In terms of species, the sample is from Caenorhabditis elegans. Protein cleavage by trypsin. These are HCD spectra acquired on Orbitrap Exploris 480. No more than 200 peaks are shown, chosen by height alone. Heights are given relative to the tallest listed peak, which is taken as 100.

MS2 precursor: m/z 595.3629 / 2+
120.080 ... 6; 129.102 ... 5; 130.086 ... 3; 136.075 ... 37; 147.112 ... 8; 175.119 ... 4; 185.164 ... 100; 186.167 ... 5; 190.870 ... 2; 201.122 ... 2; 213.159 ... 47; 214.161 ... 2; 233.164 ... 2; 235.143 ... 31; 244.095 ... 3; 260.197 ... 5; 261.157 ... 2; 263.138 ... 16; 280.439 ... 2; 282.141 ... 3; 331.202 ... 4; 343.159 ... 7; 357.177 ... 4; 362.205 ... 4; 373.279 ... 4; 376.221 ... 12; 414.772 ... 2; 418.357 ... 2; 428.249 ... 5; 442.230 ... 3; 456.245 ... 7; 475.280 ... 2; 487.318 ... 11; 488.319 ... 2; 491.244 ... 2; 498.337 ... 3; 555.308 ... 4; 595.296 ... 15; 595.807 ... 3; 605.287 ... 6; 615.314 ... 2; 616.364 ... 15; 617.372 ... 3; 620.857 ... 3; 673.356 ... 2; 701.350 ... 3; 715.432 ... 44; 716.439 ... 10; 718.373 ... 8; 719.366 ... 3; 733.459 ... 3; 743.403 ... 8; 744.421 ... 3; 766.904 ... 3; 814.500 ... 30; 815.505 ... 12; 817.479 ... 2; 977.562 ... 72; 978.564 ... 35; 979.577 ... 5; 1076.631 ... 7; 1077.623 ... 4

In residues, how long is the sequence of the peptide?
Number of residues: 10.

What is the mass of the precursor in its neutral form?
The expression (m/z − 1.00728) × 2 evaluates to 1188.711 Da.

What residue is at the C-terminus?
Lysine, i.e. K.

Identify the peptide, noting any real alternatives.
IVYVVENILK
Conf.: confident
Competing matches: -

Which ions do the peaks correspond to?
{"185.16": "a2+", "977.56": "y8+", "213.16": "b2+", "715.43": "y6+", "136.08": "imm. Y", "978.56": "y8+ isotope", "235.14": "internal-VY-CO", "814.50": "y7+", "263.14": "internal-VY", "616.36": "y5+", "815.51": "y7+ isotope", "376.22": "b3+", "487.32": "y4+", "716.44": "y6+ isotope", "147.11": "y1+", "456.25": "internal-VENI", "1076.63": "y9+", "343.16": "internal-VEN", "186.17": "a2+ isotope", "260.20": "y2+", "129.10": "y1-H2O+", "357.18": "internal-ENI", "362.21": "internal-VYV", "373.28": "y3+", "442.23": "internal-VVEN", "130.09": "y1-NH3+", "617.37": "y5+ isotope", "214.16": "b2+ isotope", "488.32": "y4+ isotope", "491.24": "internal-YVVE"}

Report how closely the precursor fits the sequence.
Error in ppm: -0.5 (calculated m/z 595.3632).

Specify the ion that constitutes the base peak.
That peak, m/z 185.164, is a2+: the first 2 residues (IV), charge 1+, minus CO.

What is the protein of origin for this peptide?
tRNA (32-2'-O)-methyltransferase regulator THADA (CELE_Y92H12A.5, W6RTG0), residues 1036 to 1045.